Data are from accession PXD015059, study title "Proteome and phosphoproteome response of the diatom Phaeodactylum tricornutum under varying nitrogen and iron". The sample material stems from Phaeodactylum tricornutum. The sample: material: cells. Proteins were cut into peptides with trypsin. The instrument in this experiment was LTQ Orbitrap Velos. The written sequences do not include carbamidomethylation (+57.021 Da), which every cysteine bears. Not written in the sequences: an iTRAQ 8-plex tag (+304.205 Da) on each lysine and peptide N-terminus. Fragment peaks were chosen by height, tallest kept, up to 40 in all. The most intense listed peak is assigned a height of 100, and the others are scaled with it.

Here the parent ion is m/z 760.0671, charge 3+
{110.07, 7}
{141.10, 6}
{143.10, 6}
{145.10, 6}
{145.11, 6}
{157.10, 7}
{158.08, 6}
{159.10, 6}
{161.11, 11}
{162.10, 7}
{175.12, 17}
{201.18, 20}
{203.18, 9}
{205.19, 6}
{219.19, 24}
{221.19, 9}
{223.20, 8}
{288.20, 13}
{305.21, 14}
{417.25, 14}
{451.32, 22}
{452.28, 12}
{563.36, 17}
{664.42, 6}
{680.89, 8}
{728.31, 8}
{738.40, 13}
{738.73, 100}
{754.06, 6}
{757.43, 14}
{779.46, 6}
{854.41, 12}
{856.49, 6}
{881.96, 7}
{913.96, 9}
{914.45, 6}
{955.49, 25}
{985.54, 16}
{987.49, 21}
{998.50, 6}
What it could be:
1) FTGEDAM(+15.99)EKLDQ(+0.98)LR (65%)
Observed mass: 2277.179 Da
Peak labels: 175.12 [y1] | 288.20 [y2] | 417.25 [y3] | 452.28 [b1] | 738.73 [precursor-CH4SO(3+)] | 754.06 [precursor-H2O(3+)] | 854.41 [b5] | 881.96 [y13-CH4SO(2+)] | 913.96 [y13(2+)] | 987.49 [b12-NH3(2+)]